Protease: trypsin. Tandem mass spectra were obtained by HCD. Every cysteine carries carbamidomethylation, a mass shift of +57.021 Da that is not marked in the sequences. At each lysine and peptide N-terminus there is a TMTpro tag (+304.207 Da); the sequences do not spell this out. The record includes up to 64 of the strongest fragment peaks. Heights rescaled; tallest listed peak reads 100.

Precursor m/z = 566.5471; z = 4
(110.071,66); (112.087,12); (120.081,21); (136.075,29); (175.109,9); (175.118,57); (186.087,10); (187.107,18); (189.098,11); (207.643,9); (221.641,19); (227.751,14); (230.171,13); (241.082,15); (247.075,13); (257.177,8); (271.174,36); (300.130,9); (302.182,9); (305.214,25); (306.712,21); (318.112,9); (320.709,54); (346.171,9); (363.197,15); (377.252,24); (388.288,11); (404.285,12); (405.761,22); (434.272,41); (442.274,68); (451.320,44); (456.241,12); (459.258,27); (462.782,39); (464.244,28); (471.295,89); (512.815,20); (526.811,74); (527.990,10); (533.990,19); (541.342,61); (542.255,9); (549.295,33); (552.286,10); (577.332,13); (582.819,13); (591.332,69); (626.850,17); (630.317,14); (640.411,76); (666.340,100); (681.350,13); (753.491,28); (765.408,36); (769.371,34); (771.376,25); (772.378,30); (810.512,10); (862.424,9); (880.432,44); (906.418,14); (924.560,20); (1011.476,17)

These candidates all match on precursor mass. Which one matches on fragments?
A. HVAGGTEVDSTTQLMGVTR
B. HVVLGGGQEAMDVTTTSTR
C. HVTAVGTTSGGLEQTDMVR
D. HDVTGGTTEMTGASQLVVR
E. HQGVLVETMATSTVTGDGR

Best fit: B
The matched b and y ions number 6 for A, 23 for B, 5 for C, 3 for D and 4 for E.

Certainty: confident
Annotated peaks: 175.118 = y1, 363.197 = y3, 464.244 = y4, 666.340 = y6, 765.408 = y7, 880.432 = y8, 1011.476 = y9, 442.274 = b1, 221.641 = b1++, 541.342 = b2, 271.174 = b2++, 640.411 = b3, 320.709 = b3++, 753.491 = b4, 377.252 = b4++, 810.512 = b5, 405.761 = b5++, 434.272 = b6++, 924.560 = b7, 462.782 = b7++, 526.811 = b8++, 591.332 = b9++, 626.850 = b10++, 346.171 = y3-NH3, 862.424 = y8-H2O, 582.819 = b9-NH3++, 186.087 = GQ internal, 247.075 = MD internal, 300.130 = GGGQ internal, 318.112 = AMD internal, 110.071 = Imm-H, 112.087 = Imm-R-NH3, 305.214 = tag ion